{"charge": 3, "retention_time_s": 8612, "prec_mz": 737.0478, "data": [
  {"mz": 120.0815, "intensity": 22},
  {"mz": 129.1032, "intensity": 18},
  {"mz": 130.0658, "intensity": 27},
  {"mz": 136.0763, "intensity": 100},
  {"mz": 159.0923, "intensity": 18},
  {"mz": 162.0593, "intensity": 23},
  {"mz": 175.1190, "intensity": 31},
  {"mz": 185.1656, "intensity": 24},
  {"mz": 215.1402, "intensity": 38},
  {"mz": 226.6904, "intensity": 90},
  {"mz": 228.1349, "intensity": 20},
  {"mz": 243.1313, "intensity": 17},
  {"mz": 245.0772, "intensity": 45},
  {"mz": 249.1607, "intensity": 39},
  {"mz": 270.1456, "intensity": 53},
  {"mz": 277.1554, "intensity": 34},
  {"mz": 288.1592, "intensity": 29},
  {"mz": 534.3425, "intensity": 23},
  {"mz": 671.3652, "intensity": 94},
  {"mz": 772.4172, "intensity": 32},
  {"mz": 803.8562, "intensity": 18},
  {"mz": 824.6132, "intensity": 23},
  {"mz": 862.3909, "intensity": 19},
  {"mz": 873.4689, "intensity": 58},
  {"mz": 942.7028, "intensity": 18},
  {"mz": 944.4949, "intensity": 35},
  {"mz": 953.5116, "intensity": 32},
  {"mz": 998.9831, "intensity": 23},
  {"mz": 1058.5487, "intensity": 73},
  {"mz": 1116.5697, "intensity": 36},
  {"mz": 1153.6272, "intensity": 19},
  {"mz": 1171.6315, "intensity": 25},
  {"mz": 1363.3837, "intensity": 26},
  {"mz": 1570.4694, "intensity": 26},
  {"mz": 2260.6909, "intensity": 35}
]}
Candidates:
* SSLYLLMETLNATTPHYVR (confidence 90%)
Modified residues: none; Chemical formula: C99H157N25O30S; Precursor mass error: -1.5 ppm; Explained intensity: 55%; Cleavages seen: 8 of 18; Protein match: Unconventional myosin-Vc (MYO5C, Q9NQX4); Species: Homo sapiens; Neutral mass: 2208.122 Da
Peaks accounted for:
mz,ion
136.0763,Y immonium
175.1190,y1
215.1402,internal-TL
228.1349,internal-LN
249.1607,internal-LY-CO
270.1456,b3-H2O
277.1554,internal-LY
288.1592,b3
671.3652,y5
772.4172,y6
873.4689,y7
944.4949,y8
1058.5487,y9
1153.6272,y10-H2O
1171.6315,y10

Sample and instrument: organism=Homo sapiens. Experimental condition: strain: HEK293T; material: nuclear extract; extract: pull-down with biotinylated G4-containing core promoter DNA; treatment: vehicle (DMSO). The digest was prepared with trypsin. Fragmentation was carried out by HCD, with Orbitrap Exploris 480 as the instrument.